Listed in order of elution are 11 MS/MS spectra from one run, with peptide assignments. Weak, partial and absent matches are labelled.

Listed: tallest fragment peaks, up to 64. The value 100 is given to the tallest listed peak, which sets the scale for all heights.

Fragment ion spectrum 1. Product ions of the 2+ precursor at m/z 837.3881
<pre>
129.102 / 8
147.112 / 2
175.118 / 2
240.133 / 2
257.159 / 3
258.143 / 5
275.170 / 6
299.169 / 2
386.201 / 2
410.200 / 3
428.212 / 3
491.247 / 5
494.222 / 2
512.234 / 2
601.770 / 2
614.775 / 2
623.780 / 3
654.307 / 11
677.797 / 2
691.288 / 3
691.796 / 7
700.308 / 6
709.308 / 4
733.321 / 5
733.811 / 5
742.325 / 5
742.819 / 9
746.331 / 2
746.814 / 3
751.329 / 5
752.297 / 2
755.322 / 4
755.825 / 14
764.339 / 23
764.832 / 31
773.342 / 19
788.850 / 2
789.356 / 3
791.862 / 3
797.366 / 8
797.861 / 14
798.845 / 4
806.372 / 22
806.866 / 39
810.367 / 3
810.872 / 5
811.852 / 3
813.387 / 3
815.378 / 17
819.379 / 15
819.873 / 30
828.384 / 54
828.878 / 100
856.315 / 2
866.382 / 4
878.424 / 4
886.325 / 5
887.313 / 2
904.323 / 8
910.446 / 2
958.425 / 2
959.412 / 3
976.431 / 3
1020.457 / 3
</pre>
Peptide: QGLETLKPDYSEQK + a calcium ion in place of two protons (+37.947 Da) (site open)
Match confidence: high
Other possibilities: -
Source protein: FMR1-interacting protein NUFIP2 (Nufip2, Q5F2E7)
Peak identities: 147.112: y1 +K, 275.170: y2 +Q, 491.247: y4 +SE, 654.307: y5 +Y, 904.323: y7 +PD[Cation:Ca], 623.780: y10²⁺ +TLK, 299.169: b3 +QGL, 428.212: b4 +E, 1020.457: b9, 700.308: b12²⁺ +YSE, 764.339: b13²⁺ +Q, 129.102: y1-H2O, 257.159: y2-H2O, 258.143: y2-NH3, 386.201: y3-H2O, 886.325: y7-H2O, 887.313: y7-NH3, 614.775: y10-H2O²⁺, 764.832: y13-NH3²⁺, 410.200: b4-H2O, 512.234: b5-NH3, 691.288: b12-H2O²⁺, 691.796: b12-NH3²⁺, 755.322: b13-H2O²⁺, 755.825: b13-NH3²⁺, 828.384: p-H2O²⁺, 828.878: p-NH3²⁺

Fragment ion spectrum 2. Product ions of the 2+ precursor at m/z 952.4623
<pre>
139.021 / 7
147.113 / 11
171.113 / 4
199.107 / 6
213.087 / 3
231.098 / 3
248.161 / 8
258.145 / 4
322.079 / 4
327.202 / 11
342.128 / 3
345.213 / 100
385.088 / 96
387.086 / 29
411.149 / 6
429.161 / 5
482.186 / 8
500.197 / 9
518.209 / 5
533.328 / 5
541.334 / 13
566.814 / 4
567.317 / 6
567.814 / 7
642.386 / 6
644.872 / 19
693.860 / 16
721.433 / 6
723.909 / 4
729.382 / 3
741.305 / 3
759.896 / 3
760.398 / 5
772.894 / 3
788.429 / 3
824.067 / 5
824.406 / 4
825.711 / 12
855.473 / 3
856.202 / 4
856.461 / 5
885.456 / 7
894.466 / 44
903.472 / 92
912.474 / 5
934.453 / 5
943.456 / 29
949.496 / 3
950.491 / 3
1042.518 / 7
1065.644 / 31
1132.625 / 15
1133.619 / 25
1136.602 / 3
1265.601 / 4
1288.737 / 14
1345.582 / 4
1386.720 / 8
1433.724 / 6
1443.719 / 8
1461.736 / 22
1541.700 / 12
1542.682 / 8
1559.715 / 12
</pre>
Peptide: ETESAPGS[Phospho]PRAVTPVPTK
Match confidence: very high
Other possibilities: -
Elemental formula: C78H131N22O31P | Backbone bonds with an ion: 10 of 17 | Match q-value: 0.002 | Source protein: La-related protein 1 (Larp1, Q6ZQ58)
Peak identities: 147.113: y1 +K, 248.161: y2 +T, 345.213: y3 +P, 541.334: y5 +PV, 642.386: y6 +T, 1065.644: y10, 533.328: y10²⁺, 1386.720: y13 +PGS[Phospho], 693.860: y13²⁺, 729.382: y14²⁺ +A, 772.894: y15²⁺ +S, 231.098: b2 +ET, 518.209: b5 +ESA, 1559.715: b15, 327.202: y3-H2O, 1288.737: y13-H3PO4, 644.872: y13-H3PO4²⁺, 723.909: y15-H3PO4²⁺, 788.429: y16-H3PO4²⁺, 213.087: b2-H2O, 342.128: b3-H2O, 429.161: b4-H2O, 500.197: b5-H2O, 741.305: b8-H3PO4, 1265.601: b13-H3PO4, 1345.582: b13-H2O, 1461.736: b15-H3PO4, 1541.700: b15-H2O, 1542.682: b15-NH3, 903.472: p-H3PO4²⁺, 943.456: p-H2O²⁺, 171.113: int. AV, 199.107: int. TP, 322.079: int. PGS[Phospho]

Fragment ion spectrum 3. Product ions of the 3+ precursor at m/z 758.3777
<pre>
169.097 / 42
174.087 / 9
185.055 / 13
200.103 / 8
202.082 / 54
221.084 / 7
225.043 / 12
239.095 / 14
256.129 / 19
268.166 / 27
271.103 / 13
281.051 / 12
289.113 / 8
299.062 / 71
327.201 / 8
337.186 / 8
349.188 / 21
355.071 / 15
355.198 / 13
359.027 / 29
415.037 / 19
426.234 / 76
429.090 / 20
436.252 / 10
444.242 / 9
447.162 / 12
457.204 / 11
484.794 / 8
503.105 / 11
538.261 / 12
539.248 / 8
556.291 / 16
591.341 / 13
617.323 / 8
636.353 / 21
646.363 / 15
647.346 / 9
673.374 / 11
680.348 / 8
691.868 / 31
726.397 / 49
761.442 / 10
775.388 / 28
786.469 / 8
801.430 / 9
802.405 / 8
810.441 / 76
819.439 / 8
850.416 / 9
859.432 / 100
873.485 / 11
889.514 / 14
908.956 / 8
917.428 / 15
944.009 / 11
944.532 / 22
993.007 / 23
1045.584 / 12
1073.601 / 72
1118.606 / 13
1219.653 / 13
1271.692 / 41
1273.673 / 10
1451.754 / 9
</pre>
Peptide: NSSPAVPAPT[Phospho]PEGVQAVNTTKK
Match confidence: high
Other possibilities: -
Elemental formula: C94H158N27O36P | Backbone bonds with an ion: 10 of 21 | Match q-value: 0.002 | Source protein: Treacle protein (Tcof1, O08784)
Peak identities: 591.341: y5, 761.442: y7 +AV, 889.514: y8 +Q, 1045.584: y10 +GV, 1271.692: y12 +PE, 636.353: y12²⁺, 775.388: y14²⁺ +PT[Phospho], 859.432: y16²⁺ +PA, 908.956: y17²⁺ +V, 993.007: y19²⁺ +PA, 202.082: b2 +NS, 289.113: b3 +S, 457.204: b5 +PA, 436.252: y8-H2O²⁺, 726.397: y14-H3PO4²⁺, 802.405: y15-NH3²⁺, 810.441: y16-H3PO4²⁺, 850.416: y16-H2O²⁺, 944.009: y19-H3PO4²⁺, 185.055: b2-NH3, 271.103: b3-H2O, 538.261: b6-H2O, 539.248: b6-NH3, 174.087: a2, 169.097: int. PA, 200.103: int. QA, 256.129: int. SPA, 268.166: int. PAV, 355.198: int. SPAV, 447.162: int. PAPT[Phospho]

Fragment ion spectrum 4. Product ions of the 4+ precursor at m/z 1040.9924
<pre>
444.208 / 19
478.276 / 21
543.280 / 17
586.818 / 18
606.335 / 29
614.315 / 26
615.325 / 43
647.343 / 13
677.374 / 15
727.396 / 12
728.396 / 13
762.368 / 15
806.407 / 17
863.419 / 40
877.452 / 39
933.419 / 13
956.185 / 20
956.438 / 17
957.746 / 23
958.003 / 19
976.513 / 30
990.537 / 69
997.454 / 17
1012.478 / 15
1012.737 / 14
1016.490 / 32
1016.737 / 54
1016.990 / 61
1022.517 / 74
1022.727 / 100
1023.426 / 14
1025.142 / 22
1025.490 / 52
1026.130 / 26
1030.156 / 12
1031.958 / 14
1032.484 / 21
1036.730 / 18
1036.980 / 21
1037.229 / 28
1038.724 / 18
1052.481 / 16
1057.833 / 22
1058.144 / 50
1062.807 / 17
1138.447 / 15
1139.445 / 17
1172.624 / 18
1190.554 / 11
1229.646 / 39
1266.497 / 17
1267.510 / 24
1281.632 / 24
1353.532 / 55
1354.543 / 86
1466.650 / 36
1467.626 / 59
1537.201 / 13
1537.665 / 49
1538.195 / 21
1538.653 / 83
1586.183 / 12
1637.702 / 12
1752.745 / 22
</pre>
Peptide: AVAVHQAEALPGPS[Phospho]LDQWHRSAGEDNDGPVLTDEQKSR
Match confidence: low
Other possibilities: AVAVHQAEALPGPSLDQWHRS[Phospho]AGEDNDGPVLTDEQKSR (very low)
The site of the modification is ambiguous.
Peak identities, assuming the first: 647.343: y5, 762.368: y6 +D, 863.419: y7 +T, 976.513: y8 +L, 1172.624: y10 +PV, 586.818: y10²⁺, 1229.646: y11 +G, 615.325: y11²⁺, 1537.665: y27²⁺, 1586.183: y28²⁺ +P, 478.276: b5, 606.335: b6 +Q, 677.374: b7 +A, 806.407: b8 +E, 877.452: b9 +A, 990.537: b10 +L, 1466.650: b27²⁺, 1190.554: y21-NH3²⁺, 1537.201: y28-H3PO4²⁺, 1016.490: p-H3PO4⁴⁺, 1036.730: p-NH3⁴⁺, 1016.737: p-H3PO4⁴⁺+i, 1016.990: p-H3PO4⁴⁺+2i, 1036.980: p-NH3⁴⁺+i, 1037.229: p-NH3⁴⁺+2i

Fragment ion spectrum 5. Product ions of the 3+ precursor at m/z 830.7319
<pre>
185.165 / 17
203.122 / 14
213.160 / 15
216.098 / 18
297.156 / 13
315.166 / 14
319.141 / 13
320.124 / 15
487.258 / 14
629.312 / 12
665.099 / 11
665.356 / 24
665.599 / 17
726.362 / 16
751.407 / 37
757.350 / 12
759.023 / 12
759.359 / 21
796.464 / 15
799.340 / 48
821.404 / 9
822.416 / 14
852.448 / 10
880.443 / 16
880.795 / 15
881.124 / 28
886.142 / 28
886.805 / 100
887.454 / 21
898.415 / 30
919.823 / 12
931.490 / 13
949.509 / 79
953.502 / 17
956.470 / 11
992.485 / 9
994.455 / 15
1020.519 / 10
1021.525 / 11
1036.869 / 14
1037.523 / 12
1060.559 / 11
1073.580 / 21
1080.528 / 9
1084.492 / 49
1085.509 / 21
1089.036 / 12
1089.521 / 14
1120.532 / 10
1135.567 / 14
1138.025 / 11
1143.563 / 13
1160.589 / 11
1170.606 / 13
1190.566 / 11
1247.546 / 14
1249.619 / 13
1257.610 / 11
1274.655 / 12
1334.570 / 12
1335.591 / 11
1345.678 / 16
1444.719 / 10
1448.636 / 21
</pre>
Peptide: KGS[Phospho]KVGDFGDAVNWPTPGEIAHK
Match confidence: low
Other possibilities: -
Peak identities: 751.407: y7, 852.448: y8 +T, 949.509: y9 +P, 1135.567: y10 +W, 1249.619: y11 +N, 931.490: y9-H2O, 759.359: y14-NH3²⁺, 1143.563: b12-H3PO4, 1257.610: b13-H3PO4, 629.312: b13-H3PO4²⁺, 821.404: b16-H3PO4²⁺, 898.415: b18-H3PO4²⁺

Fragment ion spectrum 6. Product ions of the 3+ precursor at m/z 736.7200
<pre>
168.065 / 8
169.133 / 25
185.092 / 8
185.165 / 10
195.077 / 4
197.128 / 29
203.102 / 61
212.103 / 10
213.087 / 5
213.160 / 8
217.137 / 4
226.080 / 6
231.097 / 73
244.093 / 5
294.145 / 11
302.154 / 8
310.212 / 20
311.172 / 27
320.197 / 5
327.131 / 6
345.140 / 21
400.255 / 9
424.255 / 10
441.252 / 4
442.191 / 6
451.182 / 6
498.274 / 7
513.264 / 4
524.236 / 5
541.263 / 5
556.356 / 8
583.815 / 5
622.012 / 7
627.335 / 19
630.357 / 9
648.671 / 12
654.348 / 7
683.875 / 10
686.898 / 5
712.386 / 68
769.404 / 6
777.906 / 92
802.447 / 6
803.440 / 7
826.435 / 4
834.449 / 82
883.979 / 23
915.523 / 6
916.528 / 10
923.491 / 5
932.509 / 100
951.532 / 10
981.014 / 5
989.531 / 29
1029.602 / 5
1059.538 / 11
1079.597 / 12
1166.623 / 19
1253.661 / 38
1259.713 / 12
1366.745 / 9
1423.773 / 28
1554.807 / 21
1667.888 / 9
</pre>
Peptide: TENPVIMGLSSQN[Ammonia-loss]GQLRGPVK
Match confidence: low
Other possibilities: TENPVIMGLSSQNGQ[Ammonia-loss]LRGPVK (very low); TENPVIMGLSSQ[Ammonia-loss]NGQLRGPVK (very low)
The site of the modification is ambiguous.
Peak identities, assuming the first: 400.255: y4, 556.356: y5 +R, 951.532: y9, 1079.597: y10 +Q, 1166.623: y11 +S, 583.815: y11²⁺, 1253.661: y12 +S, 627.335: y12²⁺, 1366.745: y13 +L, 683.875: y13²⁺, 1423.773: y14 +G, 712.386: y14²⁺, 1554.807: y15 +M, 777.906: y15²⁺, 1667.888: y16 +I, 834.449: y16²⁺, 883.979: y17²⁺ +V, 932.509: y18²⁺ +P, 622.012: y18³⁺, 989.531: y19²⁺ +N, 231.097: b2 +TE, 345.140: b3 +N, 442.191: b4 +P, 541.263: b5 +V, 654.348: b6 +I, 981.014: y19-NH3²⁺, 213.087: b2-H2O, 327.131: b3-H2O, 524.236: b5-NH3, 203.102: a2, 513.264: a5, 169.133: int. PV-CO, 185.165: int. VI-CO, 197.128: int. PV, 212.103: int. NP, 213.160: int. VI, 226.080: int. QN[Ammonia-loss], 244.093: int. EN, 302.154: int. IMG, 310.212: int. PVI, 311.172: int. NPV, 424.255: int. NPVI, 441.252: int. PVIM, 498.274: int. PVIMG

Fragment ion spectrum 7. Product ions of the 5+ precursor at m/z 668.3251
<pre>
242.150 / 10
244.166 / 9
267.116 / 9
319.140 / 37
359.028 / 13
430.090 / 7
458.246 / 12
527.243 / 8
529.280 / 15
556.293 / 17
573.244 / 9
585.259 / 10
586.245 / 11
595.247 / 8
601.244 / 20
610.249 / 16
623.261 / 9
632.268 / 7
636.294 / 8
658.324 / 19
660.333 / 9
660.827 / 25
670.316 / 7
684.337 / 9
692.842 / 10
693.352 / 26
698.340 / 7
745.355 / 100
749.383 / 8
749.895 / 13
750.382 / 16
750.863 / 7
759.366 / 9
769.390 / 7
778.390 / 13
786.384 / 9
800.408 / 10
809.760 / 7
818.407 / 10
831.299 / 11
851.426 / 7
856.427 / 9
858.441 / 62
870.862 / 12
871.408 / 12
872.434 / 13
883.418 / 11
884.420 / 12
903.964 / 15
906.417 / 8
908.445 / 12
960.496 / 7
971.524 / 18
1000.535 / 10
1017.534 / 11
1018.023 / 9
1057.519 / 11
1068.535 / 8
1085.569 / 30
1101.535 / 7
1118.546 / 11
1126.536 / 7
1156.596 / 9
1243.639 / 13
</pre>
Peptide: no reliable match

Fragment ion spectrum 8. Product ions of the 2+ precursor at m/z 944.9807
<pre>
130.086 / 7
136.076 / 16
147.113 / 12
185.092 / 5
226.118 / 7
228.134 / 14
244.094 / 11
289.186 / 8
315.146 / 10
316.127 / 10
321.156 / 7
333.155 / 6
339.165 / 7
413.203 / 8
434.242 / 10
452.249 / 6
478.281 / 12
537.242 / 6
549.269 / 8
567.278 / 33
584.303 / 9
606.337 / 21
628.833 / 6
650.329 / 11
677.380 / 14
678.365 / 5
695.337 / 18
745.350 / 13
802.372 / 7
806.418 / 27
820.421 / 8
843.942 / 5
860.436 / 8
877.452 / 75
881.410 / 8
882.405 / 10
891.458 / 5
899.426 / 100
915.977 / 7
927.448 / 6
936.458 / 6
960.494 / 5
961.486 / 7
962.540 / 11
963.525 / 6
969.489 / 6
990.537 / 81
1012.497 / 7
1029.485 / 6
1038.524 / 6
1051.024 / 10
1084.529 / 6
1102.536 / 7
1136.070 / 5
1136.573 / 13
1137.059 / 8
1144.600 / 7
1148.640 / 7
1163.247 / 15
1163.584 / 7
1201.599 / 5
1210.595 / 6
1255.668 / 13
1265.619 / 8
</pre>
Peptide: AVAVHQAEALPGPSLDQW
Match confidence: very high
Other possibilities: -
Elemental formula: C85H129N23O26 | Backbone bonds with an ion: 9 of 17 | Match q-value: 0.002 | Source protein: ADP-ribosylation factor-like protein 6-interacting protein 4 (Arl6ip4, Q9JM93) | Termini: one end was not made by the enzyme
Peak identities: 333.155: y2 +QW, 745.350: y6, 802.372: y7 +G, 899.426: y8 +P, 1012.497: y9 +L, 478.281: b5, 606.337: b6 +Q, 677.380: b7 +A, 806.418: b8 +E, 877.452: b9 +A, 990.537: b10 +L, 1144.600: b12 +PG, 315.146: y2-H2O, 316.127: y2-NH3, 881.410: y8-H2O, 882.405: y8-NH3, 1265.619: y12-H2O, 860.436: b9-NH3, 962.540: a10, 936.458: p-NH3²⁺, 185.092: int. PS, 244.094: int. DQ, 339.165: int. PGPS, 413.203: int. PSLD, 452.249: int. PGPSL, 567.278: int. PGPSLD

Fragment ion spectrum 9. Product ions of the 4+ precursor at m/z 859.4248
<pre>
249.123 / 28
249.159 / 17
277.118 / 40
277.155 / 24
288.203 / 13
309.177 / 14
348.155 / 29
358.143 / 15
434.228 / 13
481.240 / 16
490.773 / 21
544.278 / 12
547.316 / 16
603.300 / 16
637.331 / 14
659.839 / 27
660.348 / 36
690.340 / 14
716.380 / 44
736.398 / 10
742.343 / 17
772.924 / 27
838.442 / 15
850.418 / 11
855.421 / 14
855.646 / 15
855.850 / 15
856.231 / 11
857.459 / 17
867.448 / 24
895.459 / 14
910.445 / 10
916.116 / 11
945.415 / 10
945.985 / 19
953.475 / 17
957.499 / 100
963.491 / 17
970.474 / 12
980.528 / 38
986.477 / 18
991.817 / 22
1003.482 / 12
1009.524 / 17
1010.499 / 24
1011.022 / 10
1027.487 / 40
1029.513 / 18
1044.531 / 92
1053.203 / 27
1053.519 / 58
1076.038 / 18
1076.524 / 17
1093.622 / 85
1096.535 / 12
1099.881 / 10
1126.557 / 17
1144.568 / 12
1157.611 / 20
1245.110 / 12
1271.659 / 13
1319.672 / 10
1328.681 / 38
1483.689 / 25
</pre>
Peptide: FEALDIEKAEHMETNMLILTTPSSDTRQGR selected as M+1
Match confidence: very high
Other possibilities: -
Elemental formula: C145H237N41O51S2 | Backbone bonds with an ion: 16 of 29 | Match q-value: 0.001
Peak identities: 309.177: y5²⁺, 1003.482: y9, 603.300: y11²⁺ +TT, 659.839: y12²⁺ +L, 716.380: y13²⁺ +I, 772.924: y14²⁺ +L, 838.442: y15²⁺ +M, 895.459: y16²⁺ +N, 945.985: y17²⁺ +T, 1010.499: y18²⁺ +E, 1076.038: y19²⁺ +M, 1144.568: y20²⁺ +H, 953.475: y25³⁺, 991.817: y26³⁺ +D, 1029.513: y27³⁺ +L, 1053.203: y28³⁺ +A, 277.118: b2 +FE, 348.155: b3 +A, 945.415: b16²⁺, 986.477: y9-NH3, 249.123: a2

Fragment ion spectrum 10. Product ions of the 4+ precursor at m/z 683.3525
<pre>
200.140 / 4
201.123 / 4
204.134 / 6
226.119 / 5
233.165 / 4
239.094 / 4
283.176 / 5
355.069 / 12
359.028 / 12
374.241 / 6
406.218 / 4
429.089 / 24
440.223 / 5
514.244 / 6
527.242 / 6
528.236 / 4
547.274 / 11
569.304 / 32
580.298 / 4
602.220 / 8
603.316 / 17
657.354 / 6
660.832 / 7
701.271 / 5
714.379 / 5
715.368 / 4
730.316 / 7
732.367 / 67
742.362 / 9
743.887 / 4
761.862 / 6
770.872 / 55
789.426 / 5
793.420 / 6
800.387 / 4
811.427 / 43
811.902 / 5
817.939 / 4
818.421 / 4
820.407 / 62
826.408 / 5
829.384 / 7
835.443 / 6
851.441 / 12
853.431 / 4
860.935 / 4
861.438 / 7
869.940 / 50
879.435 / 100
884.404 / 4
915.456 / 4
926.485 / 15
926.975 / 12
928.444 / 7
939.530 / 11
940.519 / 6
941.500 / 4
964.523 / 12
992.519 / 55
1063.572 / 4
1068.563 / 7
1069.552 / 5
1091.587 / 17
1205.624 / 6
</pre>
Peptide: no confident match

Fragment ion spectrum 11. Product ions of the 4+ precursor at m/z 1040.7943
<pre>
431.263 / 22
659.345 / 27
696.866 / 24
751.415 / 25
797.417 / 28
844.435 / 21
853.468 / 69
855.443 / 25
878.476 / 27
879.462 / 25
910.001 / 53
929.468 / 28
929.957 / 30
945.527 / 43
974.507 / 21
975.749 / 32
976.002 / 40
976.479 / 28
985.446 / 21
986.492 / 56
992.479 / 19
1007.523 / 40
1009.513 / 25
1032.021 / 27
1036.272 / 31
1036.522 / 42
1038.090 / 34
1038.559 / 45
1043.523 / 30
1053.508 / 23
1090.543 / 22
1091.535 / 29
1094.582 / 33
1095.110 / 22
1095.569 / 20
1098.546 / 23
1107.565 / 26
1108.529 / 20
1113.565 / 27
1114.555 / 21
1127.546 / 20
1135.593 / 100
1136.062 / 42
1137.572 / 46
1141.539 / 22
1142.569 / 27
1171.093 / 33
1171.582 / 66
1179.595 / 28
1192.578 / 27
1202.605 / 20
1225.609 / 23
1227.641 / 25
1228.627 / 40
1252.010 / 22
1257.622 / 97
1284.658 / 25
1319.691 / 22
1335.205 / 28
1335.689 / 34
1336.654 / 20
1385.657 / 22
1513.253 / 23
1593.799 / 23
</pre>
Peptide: LFKPHQAPARMDSLLIAGQ[Deamidated]INTYCQNIKEFTAQNLGK
Match confidence: high
Other possibilities: -
Elemental formula: C185H295N51O54S2 | Backbone bonds with an ion: 19 of 36 | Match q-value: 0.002 | Source protein: Eukaryotic translation initiation factor 3 subunit H (Eif3h, Q91WK2)
Peak identities: 431.263: y4, 878.476: y8, 1007.523: y9 +E, 1135.593: y10 +K, 1593.799: y14, 797.417: y14²⁺, 929.468: y16²⁺ +TY, 986.492: y17²⁺ +N, 1107.565: y19²⁺ +Q[Deamidated]I, 1136.062: y20²⁺ +G, 1171.582: y21²⁺ +A, 1284.658: y23²⁺ +LI, 1113.565: y30³⁺, 1225.609: y33³⁺ +HQA, 751.415: b6, 696.866: b12²⁺, 853.468: b15²⁺ +SLL, 910.001: b16²⁺ +I, 945.527: b17²⁺ +A, 1038.559: b19²⁺ +GQ[Deamidated], 1095.110: b20²⁺ +I, 1335.689: b24²⁺, 1513.253: b27²⁺ +QNI, 1319.691: b35³⁺, 1098.546: y19-H2O²⁺, 1127.546: y20-NH3²⁺, 1036.272: p-H2O⁴⁺, 1036.522: p-NH3⁴⁺

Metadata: In terms of species, the sample is from Mus musculus. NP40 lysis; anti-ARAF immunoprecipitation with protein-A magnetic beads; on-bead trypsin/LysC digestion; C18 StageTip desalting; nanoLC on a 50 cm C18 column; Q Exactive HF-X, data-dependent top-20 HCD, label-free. Sample conditions: strain: NRAS-mutated mouse melanoma cells; material: cultured melanoma cells; medium: HAM F-12 with 10% fetal bovine serum; extract: anti-ARAF immunoprecipitation, on-bead tryptic digest. The sample was digested using trypsin. MS/MS on Q Exactive HF-X, fragmentation by HCD.